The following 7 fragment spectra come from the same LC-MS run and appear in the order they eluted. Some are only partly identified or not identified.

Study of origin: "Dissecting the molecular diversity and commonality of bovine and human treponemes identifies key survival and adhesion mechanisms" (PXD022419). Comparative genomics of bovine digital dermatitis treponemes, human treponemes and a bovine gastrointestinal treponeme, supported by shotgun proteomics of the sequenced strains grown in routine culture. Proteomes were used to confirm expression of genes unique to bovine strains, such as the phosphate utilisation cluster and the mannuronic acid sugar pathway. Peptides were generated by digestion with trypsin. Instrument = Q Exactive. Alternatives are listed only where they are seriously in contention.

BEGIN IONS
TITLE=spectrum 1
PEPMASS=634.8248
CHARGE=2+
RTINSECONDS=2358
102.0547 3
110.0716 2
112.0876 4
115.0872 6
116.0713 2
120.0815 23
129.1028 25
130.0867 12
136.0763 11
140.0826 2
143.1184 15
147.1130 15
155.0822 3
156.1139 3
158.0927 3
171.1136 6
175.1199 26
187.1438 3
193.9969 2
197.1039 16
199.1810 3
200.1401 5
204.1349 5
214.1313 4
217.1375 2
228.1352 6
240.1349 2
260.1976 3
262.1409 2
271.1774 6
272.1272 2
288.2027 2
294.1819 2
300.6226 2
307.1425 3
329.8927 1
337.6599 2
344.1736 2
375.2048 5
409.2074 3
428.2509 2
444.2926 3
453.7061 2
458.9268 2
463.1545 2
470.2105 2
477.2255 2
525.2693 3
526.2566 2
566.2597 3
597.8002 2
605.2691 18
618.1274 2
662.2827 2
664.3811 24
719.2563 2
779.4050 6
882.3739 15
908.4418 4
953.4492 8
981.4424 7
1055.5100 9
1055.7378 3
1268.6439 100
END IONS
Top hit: no peptide assigned
Precursor neutral mass: 1267.635 Da

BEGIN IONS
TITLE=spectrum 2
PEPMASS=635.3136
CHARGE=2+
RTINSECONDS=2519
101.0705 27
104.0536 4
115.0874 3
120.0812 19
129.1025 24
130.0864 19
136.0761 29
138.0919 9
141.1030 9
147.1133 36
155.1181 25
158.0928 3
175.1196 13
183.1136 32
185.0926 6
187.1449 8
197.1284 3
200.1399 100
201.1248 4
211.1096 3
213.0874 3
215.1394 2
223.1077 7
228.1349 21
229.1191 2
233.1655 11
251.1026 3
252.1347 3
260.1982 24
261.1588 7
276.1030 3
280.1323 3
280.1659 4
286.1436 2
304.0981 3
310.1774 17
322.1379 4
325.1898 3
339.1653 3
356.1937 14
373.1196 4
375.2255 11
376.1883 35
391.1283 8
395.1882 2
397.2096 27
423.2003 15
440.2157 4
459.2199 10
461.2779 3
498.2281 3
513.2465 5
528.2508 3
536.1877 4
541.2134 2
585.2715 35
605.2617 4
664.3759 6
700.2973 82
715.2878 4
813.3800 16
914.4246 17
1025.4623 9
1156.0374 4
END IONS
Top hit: NLQTLN(deam)GMSYK - 0.99
Mods: deamidation on N6; Intensity explained: 64%; Backbone bonds with an ion: 9 of 10; Source protein: SSD domain-containing protein (HMPREF9195_01202, A0AA87NQB9); Position in protein: 186-196; Precursor neutral mass: 1268.613 Da
Annotation:
* 200.14 = a2
* 700.30 = y6
* 147.11 = y1
* 585.27 = y5
* 136.08 = imm. Y
* 101.07 = imm. Q
* 397.21 = y3
* 129.10 = y1-18
* 228.13 = b2
* 130.09 = y1-17
* 310.18 = y2
* 914.42 = y8
* 813.38 = y7
* 356.19 = b3
* 1025.46 = y9-17
* 187.14 = internal TL-28
* 391.13 = internal N(deam)GMS
* 223.11 = internal SY-28
* 104.05 = imm. M
* 440.22 = b4-17
* 201.12 = internal LN(deam)-28
* 528.25 = y4
* 211.11 = b2-17
* 276.10 = internal GMS
* 251.10 = internal SY
* 197.13 = internal TL-18
* 304.10 = internal N(deam)GM
* 339.17 = b3-17
* 215.14 = internal TL
* 229.12 = internal LN(deam)

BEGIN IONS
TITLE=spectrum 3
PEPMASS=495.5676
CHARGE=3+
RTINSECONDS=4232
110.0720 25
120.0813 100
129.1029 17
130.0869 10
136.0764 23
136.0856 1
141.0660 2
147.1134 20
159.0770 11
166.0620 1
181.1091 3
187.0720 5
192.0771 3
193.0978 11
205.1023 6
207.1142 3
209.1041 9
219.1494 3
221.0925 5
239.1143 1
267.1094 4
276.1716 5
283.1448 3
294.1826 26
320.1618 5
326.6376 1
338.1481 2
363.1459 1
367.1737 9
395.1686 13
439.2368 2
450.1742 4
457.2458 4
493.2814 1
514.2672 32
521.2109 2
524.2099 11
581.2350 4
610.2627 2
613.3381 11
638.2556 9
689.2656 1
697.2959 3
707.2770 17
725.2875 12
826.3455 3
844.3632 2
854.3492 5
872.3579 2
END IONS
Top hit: none found
Precursor neutral mass: 1483.681 Da

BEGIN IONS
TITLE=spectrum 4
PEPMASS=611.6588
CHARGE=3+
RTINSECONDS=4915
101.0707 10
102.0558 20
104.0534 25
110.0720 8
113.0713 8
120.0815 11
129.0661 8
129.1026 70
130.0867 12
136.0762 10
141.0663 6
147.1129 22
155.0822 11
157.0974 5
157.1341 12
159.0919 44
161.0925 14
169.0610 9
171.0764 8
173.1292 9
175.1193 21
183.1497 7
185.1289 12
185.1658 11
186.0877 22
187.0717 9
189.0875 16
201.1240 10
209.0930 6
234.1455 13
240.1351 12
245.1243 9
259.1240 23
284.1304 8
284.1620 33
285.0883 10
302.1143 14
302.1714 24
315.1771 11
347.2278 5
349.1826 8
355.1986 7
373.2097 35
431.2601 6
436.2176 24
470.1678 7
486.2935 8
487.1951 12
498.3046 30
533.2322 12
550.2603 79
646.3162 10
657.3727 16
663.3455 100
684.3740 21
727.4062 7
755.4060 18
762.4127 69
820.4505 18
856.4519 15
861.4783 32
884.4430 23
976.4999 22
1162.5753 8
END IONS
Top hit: TSLAIGQWDVVLNSSSR - 0.75
Precursor neutral mass: 1831.955 Da
Annotation:
* 663.35 = y6
* 550.26 = y5
* 762.41 = y7
* 159.09 = imm. W
* 373.21 = b4
* 284.16 = b3-18
* 861.48 = y8
* 436.22 = y4
* 302.17 = b3
* 976.50 = y9
* 186.09 = internal GQ
* 175.12 = y1
* 189.09 = b2
* 302.11 = internal WD
* 161.09 = a2
* 533.23 = y5-17
* 487.20 = internal GQWD
* 157.13 = internal LA-28
* 185.13 = internal LA
* 201.12 = internal SL
* 101.07 = imm. Q
* 646.32 = y6-17
* 173.13 = internal SL-28
* 245.12 = y2-17
* 486.29 = b5
* 1162.58 = y10
* 171.08 = b2-18
* 349.18 = y3
* 355.20 = b4-18

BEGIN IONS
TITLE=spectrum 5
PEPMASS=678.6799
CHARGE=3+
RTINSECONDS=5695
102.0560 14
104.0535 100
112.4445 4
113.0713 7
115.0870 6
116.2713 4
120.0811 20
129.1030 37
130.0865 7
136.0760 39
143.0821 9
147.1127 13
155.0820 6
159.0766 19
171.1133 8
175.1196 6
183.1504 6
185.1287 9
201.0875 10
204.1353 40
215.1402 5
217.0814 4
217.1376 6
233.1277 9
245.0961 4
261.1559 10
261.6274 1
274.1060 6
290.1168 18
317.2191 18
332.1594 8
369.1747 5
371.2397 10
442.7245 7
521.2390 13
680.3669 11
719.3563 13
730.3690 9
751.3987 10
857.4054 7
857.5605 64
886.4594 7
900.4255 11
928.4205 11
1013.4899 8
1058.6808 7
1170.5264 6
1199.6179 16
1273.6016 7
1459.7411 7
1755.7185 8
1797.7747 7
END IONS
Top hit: TGMLATPYAIELAAEYLGK with a sodium ion in place of a proton (+21.982 Da); the site is not settled - 0.90
Source protein: pyridoxal kinase (HMPREF9195_00543, A0AA87THB8); Position in protein: 78-96; Precursor neutral mass: 2033.018 Da
Annotation:
* 104.05 = imm. M
* 204.14 = y2
* 136.08 = imm. Y
* 129.10 = y1-18
* 159.08 = b2
* 317.22 = y3
* 290.12 = b3
* 1199.62 = y11
* 102.06 = imm. E
* 147.11 = y1
* 680.37 = y6
* 751.40 = y7
* 201.09 = internal AE
* 143.08 = internal AA
* 730.37 = y13^2
* 185.13 = internal LA
* 332.16 = internal PYA
* 171.11 = internal LG
* 130.09 = y1-17
* 1459.74 = y13
* 1170.53 = b11
* 115.09 = internal AA-28

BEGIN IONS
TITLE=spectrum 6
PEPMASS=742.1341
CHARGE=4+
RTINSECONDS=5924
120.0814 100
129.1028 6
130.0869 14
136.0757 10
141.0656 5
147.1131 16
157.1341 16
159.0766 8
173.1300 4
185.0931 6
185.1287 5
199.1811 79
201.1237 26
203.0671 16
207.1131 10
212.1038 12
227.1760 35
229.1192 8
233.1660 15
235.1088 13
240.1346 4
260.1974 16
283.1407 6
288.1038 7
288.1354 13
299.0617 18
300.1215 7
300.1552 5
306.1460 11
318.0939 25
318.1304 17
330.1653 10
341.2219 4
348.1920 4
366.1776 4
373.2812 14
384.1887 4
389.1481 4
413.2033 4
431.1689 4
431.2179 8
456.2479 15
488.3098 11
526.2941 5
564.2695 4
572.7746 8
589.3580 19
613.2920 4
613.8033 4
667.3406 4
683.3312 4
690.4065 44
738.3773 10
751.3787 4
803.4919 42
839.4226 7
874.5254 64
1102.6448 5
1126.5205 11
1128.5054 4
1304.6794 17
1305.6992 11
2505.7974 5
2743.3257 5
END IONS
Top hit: LINDPNATMGTIASFISDDIALTTDLLK as its M+2 isotope - 0.90
Mods: none; Intensity explained: 84%; Backbone bonds with an ion: 16 of 27; Source protein: HDOD domain-containing protein (HMPREF9195_00909, A0AA87TF59); Position in protein: 251-278; Precursor neutral mass: 2964.507 Da (M+2 peak)
Annotation:
* 120.08 = imm. F
* 199.18 = a2
* 874.53 = y8
* 690.41 = y6
* 803.49 = y7
* 227.18 = b2
* 201.12 = internal IS
* 318.09 = internal SDD
* 589.36 = y5
* 318.13 = internal TTD
* 1304.68 = y12
* 157.13 = internal IA-28
* 147.11 = y1
* 260.20 = y2
* 203.07 = internal SD
* 456.25 = b4
* 130.09 = y1-17
* 373.28 = y3
* 288.14 = internal ASF-18
* 235.11 = internal SF
* 212.10 = internal PN
* 306.15 = internal ASF
* 488.31 = y4
* 738.38 = b7
* 330.17 = internal TDL
* 207.11 = internal SF-28
* 431.22 = internal LTTD
* 159.08 = internal GT
* 229.12 = internal DI
* 839.42 = b8
* 300.12 = internal TTD-18
* 129.10 = y1-18
* 283.14 = internal PNA
* 300.16 = internal DIA
* 185.13 = internal IA
* 1102.64 = y10
* 141.07 = internal GT-18
* 341.22 = b3
* 173.13 = internal IS-28
* 667.34 = b6
* 348.19 = internal SFI
* 384.19 = internal PNAT

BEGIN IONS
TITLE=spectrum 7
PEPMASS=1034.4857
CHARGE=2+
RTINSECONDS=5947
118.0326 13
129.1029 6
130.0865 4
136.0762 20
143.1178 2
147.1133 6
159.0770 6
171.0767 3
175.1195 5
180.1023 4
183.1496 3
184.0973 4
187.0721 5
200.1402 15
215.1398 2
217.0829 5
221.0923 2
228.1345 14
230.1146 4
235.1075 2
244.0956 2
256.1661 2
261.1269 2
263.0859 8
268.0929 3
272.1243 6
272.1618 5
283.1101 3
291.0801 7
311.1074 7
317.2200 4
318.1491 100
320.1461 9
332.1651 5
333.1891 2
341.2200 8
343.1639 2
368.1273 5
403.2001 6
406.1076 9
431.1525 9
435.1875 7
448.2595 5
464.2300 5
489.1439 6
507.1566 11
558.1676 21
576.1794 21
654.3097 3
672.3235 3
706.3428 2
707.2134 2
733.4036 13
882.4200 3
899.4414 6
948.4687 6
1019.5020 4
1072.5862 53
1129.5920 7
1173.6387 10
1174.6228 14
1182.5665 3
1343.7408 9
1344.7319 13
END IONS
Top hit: C(pyrocam)FDTSMGLTPLEGLVMGTR - 0.75
Precursor neutral mass: 2066.957 Da
Annotation:
* 1072.59 = y10
* 576.18 = b5-18
* 733.40 = y7
* 507.16 = b4
* 1173.64 = y11
* 406.11 = b3
* 1343.74 = y13
* 263.09 = a2
* 291.08 = b2
* 489.14 = b4-18
* 403.20 = internal MGLT
* 272.16 = internal GLT
* 175.12 = y1
* 464.23 = y4
* 707.21 = b6-18
* 333.19 = y3